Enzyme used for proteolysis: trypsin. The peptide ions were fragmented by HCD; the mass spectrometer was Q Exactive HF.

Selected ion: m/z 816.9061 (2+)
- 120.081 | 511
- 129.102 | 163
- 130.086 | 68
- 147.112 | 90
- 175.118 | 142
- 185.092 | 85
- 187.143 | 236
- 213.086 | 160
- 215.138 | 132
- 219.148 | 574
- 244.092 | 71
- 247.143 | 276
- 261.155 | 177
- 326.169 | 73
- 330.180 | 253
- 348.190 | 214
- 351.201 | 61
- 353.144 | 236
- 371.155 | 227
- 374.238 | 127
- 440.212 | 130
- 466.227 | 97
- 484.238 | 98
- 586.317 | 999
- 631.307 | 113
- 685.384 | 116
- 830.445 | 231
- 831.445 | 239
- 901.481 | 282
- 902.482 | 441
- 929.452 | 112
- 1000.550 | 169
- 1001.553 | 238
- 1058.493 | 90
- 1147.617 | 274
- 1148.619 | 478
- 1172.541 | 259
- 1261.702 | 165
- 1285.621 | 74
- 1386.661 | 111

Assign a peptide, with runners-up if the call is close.
FVTLNEDEVPDINK (very high)

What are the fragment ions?
* 586.317 = y5
* 219.148 = a2
* 120.081 = immonium F
* 247.143 = b2
* 1172.541 = y10
* 330.180 = b3-H2O
* 187.143 = int(TL-CO)
* 348.190 = b3
* 261.155 = y2
* 129.102 = y1-H2O
* 215.138 = int(TL)
* 440.212 = int(PDIN)
* 374.238 = y3
* 685.384 = y6
* 929.452 = y8
* 1386.661 = y12
* 1058.493 = y9
* 147.112 = y1
* 1285.621 = y11
* 326.169 = int(EVP)
* 244.092 = int(NE)
* 130.086 = y1-NH3
Probable co-eluting peptide: DPGTIFVAGATGQAGIR, charge 2, m/z 815.93; its peaks: y1 175.118, b2 213.086, b4 371.155, b5 484.238, b6 631.307, y9 830.445, y10 901.481, y11 1000.550, y12 1147.617